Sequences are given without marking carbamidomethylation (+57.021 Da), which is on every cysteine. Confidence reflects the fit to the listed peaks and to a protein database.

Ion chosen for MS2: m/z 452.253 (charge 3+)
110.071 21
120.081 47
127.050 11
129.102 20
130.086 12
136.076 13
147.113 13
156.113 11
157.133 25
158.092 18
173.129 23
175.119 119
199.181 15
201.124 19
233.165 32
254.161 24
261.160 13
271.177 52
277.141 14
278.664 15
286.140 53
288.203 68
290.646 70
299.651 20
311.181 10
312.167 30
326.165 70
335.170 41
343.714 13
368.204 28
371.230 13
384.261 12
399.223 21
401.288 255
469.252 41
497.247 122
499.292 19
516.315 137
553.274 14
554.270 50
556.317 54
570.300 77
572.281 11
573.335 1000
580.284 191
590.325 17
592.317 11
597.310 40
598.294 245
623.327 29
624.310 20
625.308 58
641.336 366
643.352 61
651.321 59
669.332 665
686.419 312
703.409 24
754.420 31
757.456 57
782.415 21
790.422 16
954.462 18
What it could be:
  RPGGETAIGDIIR (0.99)
Mods: none; Formula: C57H99N19O19; Calculated monoisotopic mass: 1353.7365 Da; Share of listed intensity explained: 85%; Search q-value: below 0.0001; Observed mass: 1353.737 Da; Order not shown by the fragments: R1-P2
Peak identities: y1-NH3 = 158.092 | y1 = 175.119 | b2 = 254.161 | y2-NH3 = 271.177 | int IGD = 286.140 | y2 = 288.203 | b6-H2O++ = 290.646 | b6++ = 299.651 | b3 = 311.181 | b7-H2O++ = 326.165 | b7++ = 335.170 | y6++ = 343.714 | b4 = 368.204 | y3-NH3 = 384.261 | int IGDI = 399.223 | y3 = 401.288 | a5 = 469.252 | b5 = 497.247 | y4-NH3 = 499.292 | y4 = 516.315 | a6 = 570.300 | y5 = 573.335 | b6-H2O = 580.284 | b6 = 598.294 | a7 = 641.336 | b7-H2O = 651.321 | b7 = 669.332 | y6 = 686.419 | a8 = 754.420 | y7 = 757.456 | b8 = 782.415 | b10 = 954.462

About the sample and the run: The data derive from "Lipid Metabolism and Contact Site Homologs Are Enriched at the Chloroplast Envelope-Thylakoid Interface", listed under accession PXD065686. Sample from Lathyrus oleraceus. Experimental condition: material: chloroplast membrane fraction; extract: sucrose gradient membrane fraction, in-gel tryptic digest. Cleavage enzyme: trypsin. Instrument of acquisition: Orbitrap Eclipse.